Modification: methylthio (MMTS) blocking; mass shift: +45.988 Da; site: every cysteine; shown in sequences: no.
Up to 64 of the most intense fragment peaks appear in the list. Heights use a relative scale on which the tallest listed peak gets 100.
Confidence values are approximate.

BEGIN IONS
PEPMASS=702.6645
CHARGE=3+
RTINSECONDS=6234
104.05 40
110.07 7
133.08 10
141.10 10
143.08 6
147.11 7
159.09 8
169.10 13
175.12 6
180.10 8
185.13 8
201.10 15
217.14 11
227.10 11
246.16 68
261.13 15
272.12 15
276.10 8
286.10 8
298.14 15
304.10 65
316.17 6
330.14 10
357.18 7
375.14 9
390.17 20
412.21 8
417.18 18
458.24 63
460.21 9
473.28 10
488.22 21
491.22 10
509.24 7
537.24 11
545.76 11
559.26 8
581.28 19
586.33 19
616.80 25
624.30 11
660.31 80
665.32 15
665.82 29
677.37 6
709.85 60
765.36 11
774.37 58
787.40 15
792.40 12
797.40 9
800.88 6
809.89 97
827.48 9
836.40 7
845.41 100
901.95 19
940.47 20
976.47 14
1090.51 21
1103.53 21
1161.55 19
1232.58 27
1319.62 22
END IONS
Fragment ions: y1 (175.12), y2 (246.16), y4 (458.24), y5 (586.33), y7 (827.48), y8 (976.47), y9 (1090.51), y9++ (545.76), y10 (1161.55), y10++ (581.28), y11 (1232.58), y11++ (616.80), y12 (1319.62), y12++ (660.31), y13++ (709.85), y14++ (774.37), y15++ (809.89), y16++ (845.41), y17++ (901.95), b3 (304.10), b4 (417.18), b5 (488.22), b6 (559.26), y14-H2O++ (765.36), y15-H2O++ (800.88), y16-H2O++ (836.40), a3 (276.10), internal-AA (143.08), internal-LA (185.13), internal-AAE (272.12), internal-MLA (316.17), immonium M (104.05)
Proposed sequence: GDMLAAEVSAANCQLKPDAR
Conf.: near certain
Modified residues: only the fixed ones; Calculated monoisotopic mass: 2104.9704 Da; Intensity explained: 72%; From protein: Cysteine protease inhibitor (CPI, L0HAX6); Species: Heligmosomoides polygyrus; Precursor neutral mass: 2104.972 Da; Order not fixed by the main ion series: G1-M3, Q14-L15, P17-D18

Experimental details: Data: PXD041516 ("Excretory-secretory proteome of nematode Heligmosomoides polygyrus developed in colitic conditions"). The sample was prepared from Heligmosomoides polygyrus bakeri. Experimental condition: material: excretory-secretory products; time: L4 stage (6 days post infection). The enzyme used for digestion was trypsin. Spectra were acquired on LTQ Orbitrap Elite.